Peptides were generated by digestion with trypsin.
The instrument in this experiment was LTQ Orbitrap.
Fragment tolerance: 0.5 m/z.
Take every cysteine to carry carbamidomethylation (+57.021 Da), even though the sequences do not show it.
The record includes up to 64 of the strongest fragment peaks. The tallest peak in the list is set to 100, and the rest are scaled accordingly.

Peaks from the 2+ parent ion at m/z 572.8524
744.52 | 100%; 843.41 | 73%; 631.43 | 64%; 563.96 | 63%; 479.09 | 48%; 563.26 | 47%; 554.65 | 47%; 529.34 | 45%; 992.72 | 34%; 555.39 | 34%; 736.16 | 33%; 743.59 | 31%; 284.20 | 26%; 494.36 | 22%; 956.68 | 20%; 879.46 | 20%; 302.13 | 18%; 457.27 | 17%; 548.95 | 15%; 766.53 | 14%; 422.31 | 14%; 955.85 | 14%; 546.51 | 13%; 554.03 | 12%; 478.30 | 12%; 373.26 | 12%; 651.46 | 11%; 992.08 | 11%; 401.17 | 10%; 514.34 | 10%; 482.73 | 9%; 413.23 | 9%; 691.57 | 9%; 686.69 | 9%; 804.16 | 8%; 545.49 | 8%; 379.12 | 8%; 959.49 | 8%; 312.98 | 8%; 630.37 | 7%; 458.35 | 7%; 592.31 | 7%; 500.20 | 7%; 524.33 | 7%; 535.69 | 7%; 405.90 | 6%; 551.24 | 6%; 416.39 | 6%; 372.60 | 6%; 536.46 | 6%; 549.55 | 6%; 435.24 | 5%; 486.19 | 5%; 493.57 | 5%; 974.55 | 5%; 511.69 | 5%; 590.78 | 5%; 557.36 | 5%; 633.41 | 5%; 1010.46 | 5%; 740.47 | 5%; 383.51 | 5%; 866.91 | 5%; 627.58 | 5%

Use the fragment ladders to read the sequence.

In neutral form, the 2+ precursor at m/z 572.8524 has a mass of 1143.690 Da.

Reading the y ions from the C-terminus, with water plus a proton (19.018) as the start:
y? 494.36: +475.34 = residues not identified by this step
y? 631.43: +137.07 = H
y? 744.52: +113.09 = L/I
y? 843.41: +98.89 = V
y? 956.68: +113.27 = L/I
Spacing between the final y ion and MH+: 188.02 = a gap consistent with G + M, or S + T

Stepping through the b ions from the N-terminus, beginning from a proton (1.007):
b? 302.13: +301.12 = a gap consistent with D + W
b? 401.17: +99.04 = V
b? 514.34: +113.17 = L/I
b? 651.46: +137.12 = H
b? 766.53: +115.07 = D
b? 879.46: +112.93 = L/I
b? 992.72: +113.26 = L/I
Last b ion to MH+ minus water: 133.97 = residues not identified by this step

Sequence with mass gaps: {188.02}LVLHDLL{133.97}. L stands for leucine or isoleucine, which have the same mass.

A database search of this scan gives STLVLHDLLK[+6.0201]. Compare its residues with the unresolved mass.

Gap 188.02 -> ST (188.080)
Gap 133.97 -> K[+6.0201] (134.115)
The peptide's calculated mass is 1143.696 Da.

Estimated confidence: firm
Peak identities:
b3-H2O+	284.20
b3+	302.13
a4+	373.26
b4+	401.17
y7++	422.31
y8++	479.09
y4+	494.36
b5+	514.34
y9++	529.34
precursor-H2O++	563.96
y5+	631.43
b6-H2O+	633.41
b6+	651.46
y6+	744.52
b7+	766.53
y7+	843.41
b8+	879.46
y8+	956.68
b9-H2O+	974.55
b9+	992.72